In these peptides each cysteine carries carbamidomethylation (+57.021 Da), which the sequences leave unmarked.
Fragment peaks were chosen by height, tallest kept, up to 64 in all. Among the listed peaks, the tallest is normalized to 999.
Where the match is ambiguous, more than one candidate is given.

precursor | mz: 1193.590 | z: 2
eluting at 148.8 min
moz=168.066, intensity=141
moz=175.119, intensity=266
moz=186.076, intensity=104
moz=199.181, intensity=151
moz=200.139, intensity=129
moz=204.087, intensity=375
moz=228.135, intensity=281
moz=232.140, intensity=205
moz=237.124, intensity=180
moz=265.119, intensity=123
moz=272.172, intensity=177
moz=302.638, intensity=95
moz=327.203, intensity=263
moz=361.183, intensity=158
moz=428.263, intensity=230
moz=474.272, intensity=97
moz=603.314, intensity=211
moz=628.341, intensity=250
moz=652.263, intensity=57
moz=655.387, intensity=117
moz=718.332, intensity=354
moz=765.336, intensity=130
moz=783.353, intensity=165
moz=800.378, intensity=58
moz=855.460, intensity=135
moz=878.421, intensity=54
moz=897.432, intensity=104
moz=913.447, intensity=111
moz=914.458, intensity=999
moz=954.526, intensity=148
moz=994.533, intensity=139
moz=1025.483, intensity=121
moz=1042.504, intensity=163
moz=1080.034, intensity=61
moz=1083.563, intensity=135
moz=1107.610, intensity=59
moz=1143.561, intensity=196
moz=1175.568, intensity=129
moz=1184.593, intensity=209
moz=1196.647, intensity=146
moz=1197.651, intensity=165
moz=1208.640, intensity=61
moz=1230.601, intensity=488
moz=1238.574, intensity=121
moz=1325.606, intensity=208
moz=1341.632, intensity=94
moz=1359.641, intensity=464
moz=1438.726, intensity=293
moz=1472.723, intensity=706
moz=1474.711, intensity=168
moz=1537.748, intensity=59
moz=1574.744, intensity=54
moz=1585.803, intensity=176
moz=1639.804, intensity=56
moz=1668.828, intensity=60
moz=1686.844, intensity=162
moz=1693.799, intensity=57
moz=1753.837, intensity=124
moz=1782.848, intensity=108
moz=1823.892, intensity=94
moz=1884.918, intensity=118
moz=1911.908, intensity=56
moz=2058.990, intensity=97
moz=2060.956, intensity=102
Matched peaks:
914.46 → y8+
1472.72 → y13+
1230.60 → y11+
1359.64 → y12+
718.33 → y6+
175.12 → y1+
603.31 → y5+
1184.59 → p-NH3++
232.14 → y2+
1143.56 → y10+
1585.80 → y14+
783.35 → b7-NH3+
1042.50 → y9+
1686.84 → y15+
361.18 → y3+
199.18 → a2+
1025.48 → y9-NH3+
913.45 → b8+
1782.85 → b16+
897.43 → y8-NH3+
474.27 → y4+
1341.63 → y12-H2O+
1668.83 → y15-H2O+
800.38 → b7+
1911.91 → b17+
Top candidate: LIENNDTILESTQPVDELEGR with an M+1 precursor (confidence 85%) or another sequence or form (confidence 15%)
Elemental formula: C100H165N27O40
Calculated monoisotopic mass: 2384.1707 Da
Protein: Serine protease FAM111A (FAM111A, Q96PZ2)
Precursor neutral mass: 2385.165 Da (M+1 peak)
Residues whose order the peaks leave open: L1-D6, P14-V15

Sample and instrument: Derived from Homo sapiens. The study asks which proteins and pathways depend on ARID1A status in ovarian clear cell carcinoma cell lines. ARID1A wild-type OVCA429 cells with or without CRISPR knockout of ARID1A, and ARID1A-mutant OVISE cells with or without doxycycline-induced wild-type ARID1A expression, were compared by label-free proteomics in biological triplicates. Sample details: strain: OVISE; material: cultured cells; genotype: ARID1A mutant with tet-inducible wild-type ARID1A; treatment: doxycycline (ARID1A induction); dose: 1 µg/ml; time: 96 h; medium: RPMI 1640 with 10% fetal calf serum. Cleaved with trypsin. Spectra were acquired by HCD fragmentation.